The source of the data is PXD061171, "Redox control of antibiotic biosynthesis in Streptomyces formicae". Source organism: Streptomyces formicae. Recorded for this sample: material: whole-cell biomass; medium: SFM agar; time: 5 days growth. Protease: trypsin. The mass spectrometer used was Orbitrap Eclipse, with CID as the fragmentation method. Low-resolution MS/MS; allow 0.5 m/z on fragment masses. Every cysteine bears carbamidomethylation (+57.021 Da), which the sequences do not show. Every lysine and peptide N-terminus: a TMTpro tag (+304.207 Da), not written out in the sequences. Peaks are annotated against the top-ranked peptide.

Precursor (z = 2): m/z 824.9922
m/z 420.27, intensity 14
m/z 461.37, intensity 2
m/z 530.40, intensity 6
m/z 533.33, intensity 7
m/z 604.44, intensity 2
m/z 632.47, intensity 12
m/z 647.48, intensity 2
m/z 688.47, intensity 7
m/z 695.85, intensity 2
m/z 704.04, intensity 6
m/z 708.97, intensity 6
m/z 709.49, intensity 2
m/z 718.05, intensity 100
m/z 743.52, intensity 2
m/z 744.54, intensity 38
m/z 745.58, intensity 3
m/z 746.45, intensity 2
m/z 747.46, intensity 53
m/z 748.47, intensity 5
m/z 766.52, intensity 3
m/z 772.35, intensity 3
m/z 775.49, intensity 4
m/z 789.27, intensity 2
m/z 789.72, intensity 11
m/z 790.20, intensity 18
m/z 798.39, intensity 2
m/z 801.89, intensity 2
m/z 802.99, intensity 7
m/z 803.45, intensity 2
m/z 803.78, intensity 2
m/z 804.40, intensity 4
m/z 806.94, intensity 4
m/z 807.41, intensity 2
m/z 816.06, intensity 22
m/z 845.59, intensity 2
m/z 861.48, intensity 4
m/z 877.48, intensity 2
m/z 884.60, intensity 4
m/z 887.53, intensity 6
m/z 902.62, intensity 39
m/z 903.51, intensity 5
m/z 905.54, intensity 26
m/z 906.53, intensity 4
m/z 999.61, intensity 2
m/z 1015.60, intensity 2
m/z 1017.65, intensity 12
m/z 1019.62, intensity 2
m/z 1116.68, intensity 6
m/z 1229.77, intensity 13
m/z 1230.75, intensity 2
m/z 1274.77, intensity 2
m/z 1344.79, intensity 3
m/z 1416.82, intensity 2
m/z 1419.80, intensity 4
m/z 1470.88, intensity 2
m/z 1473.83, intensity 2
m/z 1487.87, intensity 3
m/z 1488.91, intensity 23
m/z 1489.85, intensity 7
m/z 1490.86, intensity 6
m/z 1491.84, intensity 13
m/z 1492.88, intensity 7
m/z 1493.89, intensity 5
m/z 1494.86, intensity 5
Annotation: 420.27 = b(1), 533.33 = b(2), 604.44 = a(3), 632.47 = b(3), 647.48 = y(3), 718.05 = b(8)++, 744.54 = y(4), 745.58 = y(4) 13C, 747.46 = b(4), 748.47 = b(4) 13C, 804.40 = b(5), 816.06 = p-H2O++, 877.48 = a(6), 884.60 = y(6)-H2O, 887.53 = b(6)-H2O, 902.62 = y(6), 903.51 = y(6) 13C, 905.54 = b(6), 906.53 = b(6) 13C, 999.61 = y(7)-H2O, 1017.65 = y(7), 1116.68 = y(8), 1229.77 = y(9), 1230.75 = y(9) 13C, 1416.82 = b(8)-H2O
Likeliest peptide: DLVDGTPKPV
Confidence: firm
Could also be: none
Mods: only the fixed ones; Elemental formula: C62[13C]14H127N13[15N]4O22; Monoisotopic mass: 1647.9693 Da; Intensity explained: 67%; Bonds covered: 8 of 9; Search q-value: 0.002; From protein: Large ribosomal subunit protein bL12 (rplL, A0A291QEC0); Species: Streptomyces formicae; Observed mass: 1647.970 Da; Residues the ladder does not order: P9-V10